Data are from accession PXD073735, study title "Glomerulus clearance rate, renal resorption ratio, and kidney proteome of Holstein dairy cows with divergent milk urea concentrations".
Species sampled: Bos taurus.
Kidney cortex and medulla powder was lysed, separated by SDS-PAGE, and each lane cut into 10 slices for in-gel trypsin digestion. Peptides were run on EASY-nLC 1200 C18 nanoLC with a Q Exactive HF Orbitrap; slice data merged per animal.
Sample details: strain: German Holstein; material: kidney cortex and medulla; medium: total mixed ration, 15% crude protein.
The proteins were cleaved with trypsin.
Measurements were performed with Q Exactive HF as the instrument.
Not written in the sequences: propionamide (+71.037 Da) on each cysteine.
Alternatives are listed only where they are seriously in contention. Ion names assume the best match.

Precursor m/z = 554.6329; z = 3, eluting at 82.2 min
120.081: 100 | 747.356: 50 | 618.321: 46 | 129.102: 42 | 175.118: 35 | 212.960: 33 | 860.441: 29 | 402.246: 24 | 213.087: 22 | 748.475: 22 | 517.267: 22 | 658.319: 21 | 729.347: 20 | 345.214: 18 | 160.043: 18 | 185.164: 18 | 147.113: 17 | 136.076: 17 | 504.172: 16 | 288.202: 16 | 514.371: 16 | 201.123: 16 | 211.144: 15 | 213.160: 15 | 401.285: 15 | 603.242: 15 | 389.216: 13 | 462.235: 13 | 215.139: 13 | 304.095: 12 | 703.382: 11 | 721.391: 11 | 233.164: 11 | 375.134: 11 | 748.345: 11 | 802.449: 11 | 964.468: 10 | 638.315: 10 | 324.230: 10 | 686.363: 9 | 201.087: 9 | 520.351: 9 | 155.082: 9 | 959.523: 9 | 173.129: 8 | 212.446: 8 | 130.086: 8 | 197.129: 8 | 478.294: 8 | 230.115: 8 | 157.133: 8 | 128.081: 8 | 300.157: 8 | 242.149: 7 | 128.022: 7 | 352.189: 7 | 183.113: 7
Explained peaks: y1 at 175.118 | y3 at 402.246 | y4 at 517.267 | y5 at 618.321 | y6 at 747.356 | y7 at 860.441 | y8 at 959.523 | b4 at 462.235 | b6 at 703.382 | b7 at 802.449 | y6-H2O at 729.347 | b6-NH3 at 686.363 | internal QFL at 389.216 | Imm-F at 120.081
Peptide call: VSQFLQVLETDLNR [0.99]
Molecular formula: C73H120N20O24; Calculated mass: 1660.8784 Da; Precursor error: -0.9 ppm; Species: Bos taurus; Residues the ladder does not order: V1-F4, L5-Q6, L12-N13